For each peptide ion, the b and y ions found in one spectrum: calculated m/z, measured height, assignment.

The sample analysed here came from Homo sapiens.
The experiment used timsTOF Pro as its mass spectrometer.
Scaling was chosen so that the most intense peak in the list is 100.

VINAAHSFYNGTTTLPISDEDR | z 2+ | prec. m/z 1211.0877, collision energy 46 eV
606.336 90 b(6)
621.247 100 y(5)
693.368 98 b(7)
831.384 52 y(7)
840.436 50 b(8)
1117.542 75 b(10)
1174.564 30 b(11)
1247.611 27 y(11)

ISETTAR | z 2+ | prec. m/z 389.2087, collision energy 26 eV
246.156 42 y(2)
347.204 33 y(3)
431.214 40 b(4)
448.251 36 y(4)
577.294 42 y(5)
603.298 18 b(6)
664.326 100 y(6)

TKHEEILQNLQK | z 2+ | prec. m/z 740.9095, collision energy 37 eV
275.171 69 y(2)
367.209 44 b(3)
388.255 25 y(3)
496.251 55 b(4)
502.298 96 y(4)
625.294 23 b(5)
630.357 96 y(5)
738.378 53 b(6)
743.441 34 y(6)
851.462 100 b(7)
856.525 26 y(7)
979.521 24 b(8)
985.568 40 y(8)
1093.564 34 b(9)
1114.610 29 y(9)
1206.648 10 b(10)
1251.669 64 y(10)

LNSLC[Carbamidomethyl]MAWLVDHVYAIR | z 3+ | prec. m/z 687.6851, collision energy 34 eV
228.134 44 b(2)
315.166 25 b(3)
359.240 23 y(3)
486.767 21 y(8)^2+
522.303 57 y(4)
543.309 54 y(9)^2+
588.281 30 b(5)
621.372 28 y(5)
636.348 61 y(10)^2+
671.867 33 y(11)^2+
737.387 40 y(12)^2+
758.431 41 y(6)
790.359 6 b(7)
817.403 100 y(13)^2+
873.458 70 y(7)
873.945 34 y(14)^2+
917.461 26 y(15)^2+
972.526 45 y(8)
974.482 23 y(16)^2+
1085.610 63 y(9)
1271.690 25 y(10)
1342.727 34 y(11)

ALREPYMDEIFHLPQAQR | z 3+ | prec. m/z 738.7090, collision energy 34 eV
303.178 27 y(2)
341.230 5 b(3)
374.215 10 y(3)
425.238 63 y(7)^2+
431.218 23 b(7)^2+
470.272 9 b(4)
488.731 33 b(8)^2+
498.772 30 y(8)^2+
502.273 9 y(4)
553.253 29 b(9)^2+
555.314 39 y(9)^2+
599.326 100 y(5)
609.795 41 b(10)^2+
619.836 20 y(10)^2+
677.349 18 y(11)^2+
712.410 35 y(6)
730.388 16 b(6)
742.869 10 y(12)^2+
751.858 35 b(12)^2+
808.401 24 b(13)^2+
849.469 15 y(7)
861.429 9 b(7)
920.956 24 b(15)^2+
976.456 25 b(8)
996.537 19 y(8)
1015.499 17 y(16)^2+
1105.498 33 b(9)
1218.582 5 b(10)
1365.651 5 b(11)
1647.795 4 y(13)

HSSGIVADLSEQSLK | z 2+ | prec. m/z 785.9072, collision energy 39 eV
225.098 58 b(2)
260.197 19 y(2)
312.130 31 b(3)
347.229 29 y(3)
369.152 18 b(4)
475.287 80 y(4)
482.236 100 b(5)
581.304 92 b(6)
604.330 41 y(5)
652.341 28 b(7)
691.362 34 y(6)
767.368 52 b(8)
804.446 56 y(7)
880.452 9 b(9)
919.473 50 y(8)
967.484 20 b(10)
990.510 37 y(9)
1089.579 50 y(10)
1096.527 30 b(11)
1259.684 9 y(12)
1346.716 34 y(13)
1424.702 29 b(14)
1433.748 19 y(14)

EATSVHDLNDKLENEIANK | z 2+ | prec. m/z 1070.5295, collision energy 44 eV
389.167 37 b(4)
574.320 32 y(5)
625.294 100 b(6)
688.362 27 y(6)
740.321 27 b(7)
930.489 34 y(8)
1082.475 32 b(10)

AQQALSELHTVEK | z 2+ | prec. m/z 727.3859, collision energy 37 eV
276.155 49 y(2)
328.162 100 b(3)
399.199 37 b(4)
476.271 43 y(4)
512.283 34 b(5)
599.315 39 b(6)
613.330 39 y(5)
726.414 15 y(6)
728.357 58 b(7)
841.441 28 b(8)
855.457 46 y(7)
942.489 79 y(8)
1055.573 34 y(9)
1079.548 7 b(10)
1126.610 36 y(10)
1178.616 31 b(11)
1254.669 27 y(11)

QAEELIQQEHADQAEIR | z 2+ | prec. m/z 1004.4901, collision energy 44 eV
288.203 52 y(2)
329.146 77 b(3)
458.188 10 b(4)
488.283 12 y(4)
571.272 72 b(5)
616.341 100 y(5)
684.356 10 b(6)
731.368 21 y(6)
802.405 38 y(7)
812.415 21 b(7)
939.464 68 y(8)
940.473 10 b(8)
1068.507 58 y(9)
1069.516 19 b(9)
1324.624 29 y(11)
1437.708 10 y(12)

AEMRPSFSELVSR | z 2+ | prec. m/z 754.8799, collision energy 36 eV
262.151 90 y(2)
332.127 77 b(3)
361.219 29 y(3)
474.303 58 y(4)
672.313 13 b(6)
819.382 100 b(7)
837.446 78 y(7)
906.414 14 b(8)
1021.531 66 y(9)
1035.456 72 b(9)
1148.541 28 b(10)

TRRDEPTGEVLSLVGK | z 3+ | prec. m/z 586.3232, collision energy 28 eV
204.134 65 y(2)
258.156 40 b(2)
265.146 52 b(4)^2+
303.203 33 y(3)
329.667 51 b(5)^2+
416.287 31 y(4)
428.717 75 b(7)^2+
457.228 27 b(8)^2+
503.319 30 y(5)
521.749 30 b(9)^2+
529.284 40 b(4)
550.322 22 y(11)^2+
571.283 43 b(10)^2+
614.843 12 y(12)^2+
616.403 56 y(6)
627.826 27 b(11)^2+
658.327 11 b(5)
671.341 56 b(12)^2+
672.356 81 y(13)^2+
727.884 100 b(13)^2+
750.407 40 y(14)^2+
777.418 74 b(14)^2+
805.928 25 b(15)^2+
901.535 51 y(9)
1099.636 48 y(11)

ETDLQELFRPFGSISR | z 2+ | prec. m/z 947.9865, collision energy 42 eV
262.151 69 y(2)
462.267 62 y(4)
587.267 61 b(5)
666.357 20 y(6)
716.310 77 b(6)
763.410 100 y(7)
829.394 39 b(7)
1308.706 67 y(11)